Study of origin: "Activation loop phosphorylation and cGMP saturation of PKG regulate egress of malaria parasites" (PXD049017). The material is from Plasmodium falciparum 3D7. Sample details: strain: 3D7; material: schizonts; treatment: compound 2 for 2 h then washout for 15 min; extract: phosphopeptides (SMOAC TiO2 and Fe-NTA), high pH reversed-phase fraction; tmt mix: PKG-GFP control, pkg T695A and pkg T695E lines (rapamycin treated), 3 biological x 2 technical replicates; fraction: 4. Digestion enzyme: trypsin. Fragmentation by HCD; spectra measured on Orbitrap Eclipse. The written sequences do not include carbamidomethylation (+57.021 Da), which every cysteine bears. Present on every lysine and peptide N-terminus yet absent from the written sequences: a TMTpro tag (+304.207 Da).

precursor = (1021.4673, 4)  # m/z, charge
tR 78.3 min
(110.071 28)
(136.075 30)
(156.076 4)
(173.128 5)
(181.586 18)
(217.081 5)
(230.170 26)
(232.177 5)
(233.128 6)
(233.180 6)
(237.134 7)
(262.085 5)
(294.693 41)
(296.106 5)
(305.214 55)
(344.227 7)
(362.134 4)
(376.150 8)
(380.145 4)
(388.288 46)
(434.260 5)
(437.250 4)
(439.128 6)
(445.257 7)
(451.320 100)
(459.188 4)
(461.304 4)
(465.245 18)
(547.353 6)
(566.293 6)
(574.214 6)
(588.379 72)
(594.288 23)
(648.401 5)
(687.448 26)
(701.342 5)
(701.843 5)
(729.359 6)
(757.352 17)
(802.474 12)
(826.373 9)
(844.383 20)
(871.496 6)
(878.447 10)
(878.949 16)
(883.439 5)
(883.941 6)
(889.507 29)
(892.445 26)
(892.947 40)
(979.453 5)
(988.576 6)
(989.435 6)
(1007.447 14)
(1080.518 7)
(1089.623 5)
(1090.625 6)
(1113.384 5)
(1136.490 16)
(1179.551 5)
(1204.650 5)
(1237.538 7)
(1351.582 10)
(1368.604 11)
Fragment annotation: 451.320 (y1 +K) | 588.379 (y2 +H) | 294.693 (y2^2+) | 687.448 (y3 +V) | 344.227 (y3^2+) | 802.474 (y4 +D) | 889.507 (y5 +S) | 445.257 (y5^2+) | 988.576 (y6 +V) | 1089.623 (y7 +T) | 1204.650 (y8 +D) | 465.245 (b1 +C) | 594.288 (b2 +E) | 757.352 (b3 +Y) | 844.383 (b4 +S) | 1007.447 (b5 +Y) | 1136.490 (b6 +E) | 1237.538 (b7 +T) | 1351.582 (b8 +N) | 892.445 (b9^2+ +K) | 871.496 (y5-H2O) | 826.373 (b4-H2O) | 989.435 (b5-H2O) | 883.439 (b9-H2O^2+) | 437.250 (a1) | 566.293 (a2) | 729.359 (a3) | 979.453 (a5) | 217.081 (internal-DT) | 237.134 (internal-VH) | 262.085 (internal-TC) | 362.134 (internal-EYS-H2O) | 376.150 (internal-PYD) | 380.145 (internal-EYS) | 439.128 (internal-CYD) | 547.353 (internal-NK) | 648.401 (internal-TNK) | 110.071 (Imm-H) | 136.075 (Imm-Y) | 305.214 (cleaved tag) | 883.941 (b9-H2O^2+ isotope) | 892.947 (b9^2+ isotope) | 1090.625 (y7 isotope)
Call: CEYSYETNKPYDT[Phospho]DTCYDTVSDVHK
Est. probability: 0.40
Next best: CEYSYETNKPYDTDT[Phospho]CYDTVSDVHK (confidence 0.35); CEYSYETNKPY[Phospho]DTDTCYDTVSDVHK (confidence 0.15); CEYSYETNKPYDTDTCY[Phospho]DTVSDVHK (confidence 0.10)
From protein: Peptidase, putative (PF3D7_0321500, O97289)
Residues: 506-530
Taxon: Plasmodium falciparum